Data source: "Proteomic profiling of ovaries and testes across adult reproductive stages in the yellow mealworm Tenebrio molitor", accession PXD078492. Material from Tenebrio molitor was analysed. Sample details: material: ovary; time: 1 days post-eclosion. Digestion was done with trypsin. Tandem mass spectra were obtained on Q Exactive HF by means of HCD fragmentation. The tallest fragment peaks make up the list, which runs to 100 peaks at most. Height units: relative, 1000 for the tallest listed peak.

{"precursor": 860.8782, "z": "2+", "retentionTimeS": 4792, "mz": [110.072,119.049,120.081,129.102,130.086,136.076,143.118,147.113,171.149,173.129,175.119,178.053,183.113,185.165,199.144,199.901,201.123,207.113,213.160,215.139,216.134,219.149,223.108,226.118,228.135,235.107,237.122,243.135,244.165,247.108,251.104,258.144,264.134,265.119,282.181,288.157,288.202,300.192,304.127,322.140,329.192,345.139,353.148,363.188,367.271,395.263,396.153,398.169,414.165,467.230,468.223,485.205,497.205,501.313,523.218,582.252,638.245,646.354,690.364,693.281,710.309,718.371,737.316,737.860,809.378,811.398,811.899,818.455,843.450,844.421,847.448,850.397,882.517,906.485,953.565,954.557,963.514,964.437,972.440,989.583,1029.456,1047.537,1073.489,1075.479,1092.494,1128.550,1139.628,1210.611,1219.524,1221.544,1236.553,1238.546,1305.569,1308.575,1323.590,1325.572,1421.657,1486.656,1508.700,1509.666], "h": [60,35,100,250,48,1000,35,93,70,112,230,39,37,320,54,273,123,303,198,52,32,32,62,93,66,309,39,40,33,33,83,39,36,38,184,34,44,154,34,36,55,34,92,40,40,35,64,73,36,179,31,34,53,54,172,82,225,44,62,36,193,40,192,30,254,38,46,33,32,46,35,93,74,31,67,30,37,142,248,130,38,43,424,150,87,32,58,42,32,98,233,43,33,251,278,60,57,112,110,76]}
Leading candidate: YAYSYTYVQDYER - near certain
Modifications: none; Molecular formula: C80H105N17O26; Theoretical neutral mass: 1719.7417 Da; Cleavages seen: 10 of 12; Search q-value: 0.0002; Species: Tenebrio molitor
What each peak is:
ion	m/z
y1	175.119
y3	467.230
y4	582.252
y5	710.309
y6	809.378
y7	972.440
y8	1073.489
y9	1236.553
y10	1323.590
y11	1486.656
b2	235.107
b3	398.169
b4	485.205
y5-NH3	693.281
y9-NH3	1219.524
y10-H2O	1305.569
a2	207.113
int. AYS-H2O	304.127
int. AYS	322.140
int. YSY-H2O	396.153
int. YSY	414.165
Imm-Y	136.076
Further peaks fit a co-eluting peptide: LVSLSEQNLVDC(+57.02)SEK [z=2] - y1 147.113, b2 213.160, b3 300.192, y3 363.188, y4 523.218, y5 638.245, y6 737.316, y7 850.397, y8 964.437, y9 1092.494, y10 1221.544, y11 1308.575, y12 1421.657, y13 1508.700